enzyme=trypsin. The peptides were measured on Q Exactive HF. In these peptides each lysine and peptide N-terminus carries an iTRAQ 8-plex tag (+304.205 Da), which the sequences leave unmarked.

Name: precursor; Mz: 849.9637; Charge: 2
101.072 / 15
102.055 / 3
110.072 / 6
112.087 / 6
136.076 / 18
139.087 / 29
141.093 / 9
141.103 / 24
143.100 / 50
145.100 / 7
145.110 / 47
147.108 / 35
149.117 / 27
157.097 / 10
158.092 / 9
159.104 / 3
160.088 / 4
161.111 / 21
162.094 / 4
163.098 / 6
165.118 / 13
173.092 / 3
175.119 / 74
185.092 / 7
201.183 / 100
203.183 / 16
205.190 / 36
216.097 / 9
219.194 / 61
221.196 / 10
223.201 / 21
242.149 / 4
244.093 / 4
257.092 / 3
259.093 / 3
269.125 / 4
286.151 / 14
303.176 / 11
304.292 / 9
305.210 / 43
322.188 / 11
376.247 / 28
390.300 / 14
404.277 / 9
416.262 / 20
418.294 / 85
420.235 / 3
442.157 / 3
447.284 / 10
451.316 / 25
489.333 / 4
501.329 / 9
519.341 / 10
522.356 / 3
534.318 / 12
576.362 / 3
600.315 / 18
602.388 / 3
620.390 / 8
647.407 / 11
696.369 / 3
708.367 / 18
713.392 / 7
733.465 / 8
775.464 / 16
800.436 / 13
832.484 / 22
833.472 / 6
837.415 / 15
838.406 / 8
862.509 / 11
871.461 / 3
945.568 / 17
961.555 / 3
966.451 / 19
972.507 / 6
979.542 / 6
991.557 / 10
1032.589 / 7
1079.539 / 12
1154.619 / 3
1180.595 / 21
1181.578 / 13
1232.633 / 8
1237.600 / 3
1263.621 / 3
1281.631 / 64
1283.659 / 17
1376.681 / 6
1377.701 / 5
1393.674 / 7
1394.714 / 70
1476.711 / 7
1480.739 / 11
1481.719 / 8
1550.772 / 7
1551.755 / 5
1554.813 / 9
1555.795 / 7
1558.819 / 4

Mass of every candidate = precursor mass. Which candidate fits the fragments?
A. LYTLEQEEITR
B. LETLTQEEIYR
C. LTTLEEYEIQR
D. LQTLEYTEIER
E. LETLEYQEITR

C, LTTLEEYEIQR. Counting the matched b and y ions gives 3 for A, 5 for B, 17 for C, 4 for D and 3 for E.

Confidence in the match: 0.99
Matched peaks:
y1	175.119
y2	303.176
y3	416.262
y5	708.367
y6	837.415
y7	966.451
y8	1079.539
y9	1180.595
y10	1281.631
b1	418.294
b2	519.341
b3	620.390
b4	733.465
b5	862.509
b6	991.557
b7	1154.619
b8	1283.659
y1-NH3	158.092
y2-NH3	286.151
y10-H2O	1263.621
b2-H2O	501.329
b3-H2O	602.388
a1	390.300
imm Q	101.072
imm E	102.055
imm R-NH3	112.087
imm Y	136.076
cleaved tag	305.210